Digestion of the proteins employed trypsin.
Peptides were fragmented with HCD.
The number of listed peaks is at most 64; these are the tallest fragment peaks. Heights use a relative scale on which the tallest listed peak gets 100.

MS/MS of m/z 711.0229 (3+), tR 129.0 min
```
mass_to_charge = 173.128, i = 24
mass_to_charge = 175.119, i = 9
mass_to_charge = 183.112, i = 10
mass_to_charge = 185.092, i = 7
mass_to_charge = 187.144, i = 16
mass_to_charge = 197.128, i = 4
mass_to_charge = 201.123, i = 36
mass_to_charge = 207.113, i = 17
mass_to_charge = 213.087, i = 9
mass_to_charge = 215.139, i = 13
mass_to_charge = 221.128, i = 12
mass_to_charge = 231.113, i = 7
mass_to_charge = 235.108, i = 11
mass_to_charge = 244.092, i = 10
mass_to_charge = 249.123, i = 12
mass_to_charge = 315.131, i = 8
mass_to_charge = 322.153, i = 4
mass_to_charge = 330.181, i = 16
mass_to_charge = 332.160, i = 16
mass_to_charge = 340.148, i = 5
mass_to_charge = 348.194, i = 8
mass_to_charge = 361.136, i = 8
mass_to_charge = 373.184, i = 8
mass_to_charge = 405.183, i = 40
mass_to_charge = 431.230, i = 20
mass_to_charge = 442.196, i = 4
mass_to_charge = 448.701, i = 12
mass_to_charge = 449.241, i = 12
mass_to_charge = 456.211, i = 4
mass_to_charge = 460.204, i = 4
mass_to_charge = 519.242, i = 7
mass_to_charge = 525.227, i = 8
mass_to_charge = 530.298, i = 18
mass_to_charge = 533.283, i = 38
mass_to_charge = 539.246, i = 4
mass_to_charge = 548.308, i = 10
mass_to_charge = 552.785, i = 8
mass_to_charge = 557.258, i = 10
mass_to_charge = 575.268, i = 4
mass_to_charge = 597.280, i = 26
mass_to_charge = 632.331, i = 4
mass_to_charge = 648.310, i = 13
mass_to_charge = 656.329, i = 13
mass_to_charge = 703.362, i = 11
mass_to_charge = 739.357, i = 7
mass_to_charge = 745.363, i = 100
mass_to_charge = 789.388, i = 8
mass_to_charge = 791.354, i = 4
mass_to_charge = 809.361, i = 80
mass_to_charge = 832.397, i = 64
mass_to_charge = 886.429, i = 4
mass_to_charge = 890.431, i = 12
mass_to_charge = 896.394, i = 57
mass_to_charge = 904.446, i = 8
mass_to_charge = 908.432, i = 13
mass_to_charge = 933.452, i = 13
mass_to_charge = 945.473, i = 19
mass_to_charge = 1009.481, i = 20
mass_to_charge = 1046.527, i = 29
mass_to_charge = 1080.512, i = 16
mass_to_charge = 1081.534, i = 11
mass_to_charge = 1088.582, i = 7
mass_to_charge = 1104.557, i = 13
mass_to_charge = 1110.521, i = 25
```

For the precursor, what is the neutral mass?
Multiplying (m/z − 1.00728) by 3 gives a neutral mass of 2130.047 Da.

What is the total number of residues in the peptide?
Number of residues: 19.

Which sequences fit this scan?
VTFTVGSDTITLSPDFQM[Oxidation]R
Confidence: probable, 90%

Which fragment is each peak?
745.363 y6-CH4SO | 809.361 y6 | 832.397 y7-CH4SO | 896.394 y7 | 405.183 y6++ | 533.283 y4-CH4SO | 201.123 b2 | 1046.527 y9-CH4SO | 597.280 y4 | 1110.521 y9 | 173.128 a2 | 431.230 b4-H2O | 1009.481 y8 | 945.473 y8-CH4SO | 530.298 b5-H2O | 330.181 b3-H2O | 187.144 internal-TI-CO | 908.432 b9 | 648.310 y5-CH4SO | 215.139 internal-TI | 1104.557 b11-H2O | 890.431 b9-H2O | 448.701 y7++ | 221.128 internal-TF-CO | 249.123 internal-TF | 449.241 b4 | 183.112 b2-H2O | 548.308 b5 | 213.087 internal-PD | 175.119 y1 | 373.184 y6-CH4SO++ | 348.194 b3 | 789.388 b8-H2O | 361.136 internal-GSDT | 231.113 internal-TF-H2O | 185.092 internal-SP | 791.354 y6-H2O | 197.128 internal-TI-H2O | 322.153 y2